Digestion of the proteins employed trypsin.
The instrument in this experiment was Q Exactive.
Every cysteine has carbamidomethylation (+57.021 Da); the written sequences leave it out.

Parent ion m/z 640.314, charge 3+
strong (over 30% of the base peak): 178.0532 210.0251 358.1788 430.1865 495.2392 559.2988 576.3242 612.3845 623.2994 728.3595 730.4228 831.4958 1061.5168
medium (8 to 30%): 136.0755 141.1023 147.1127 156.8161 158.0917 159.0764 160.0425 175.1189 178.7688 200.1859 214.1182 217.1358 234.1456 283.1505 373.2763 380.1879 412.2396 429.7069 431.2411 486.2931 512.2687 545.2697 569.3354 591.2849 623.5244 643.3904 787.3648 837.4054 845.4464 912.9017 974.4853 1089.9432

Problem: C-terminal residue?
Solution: R = arginine.

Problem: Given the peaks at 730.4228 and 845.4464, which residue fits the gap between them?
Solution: The spacing comes out at 115.0236. That corresponds to aspartate (D), residue mass 115.0269.

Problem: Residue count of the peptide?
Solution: The peptide is 18 residues long.

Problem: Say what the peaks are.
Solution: 1061.5168 y10 | 730.4228 y7 | 545.2697 b5 | 845.4464 y8 | 643.3904 y6 | 974.4853 y9 | 569.3354 y5-NH3 | 429.7069 b8++ | 787.3648 b7 | 175.1189 y1 | 158.0917 b3++

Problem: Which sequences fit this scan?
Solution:
* RSATENQASEDSGAINLR (confidence 99%)

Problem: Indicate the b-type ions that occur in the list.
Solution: b3, b5, b7 and b8.

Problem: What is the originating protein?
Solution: (thale cress) hypothetical protein (AT9943_LOCUS13300, A0A7G2ESW9), residues 220 to 237; it is shared, with other genes numbering 4.

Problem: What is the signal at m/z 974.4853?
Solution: The signal at m/z 974.4853 corresponds to y9, namely the last 9 residues (EDSGAINLR), charge 1+.

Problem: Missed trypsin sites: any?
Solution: Missed cleavage count: 1; located after R1.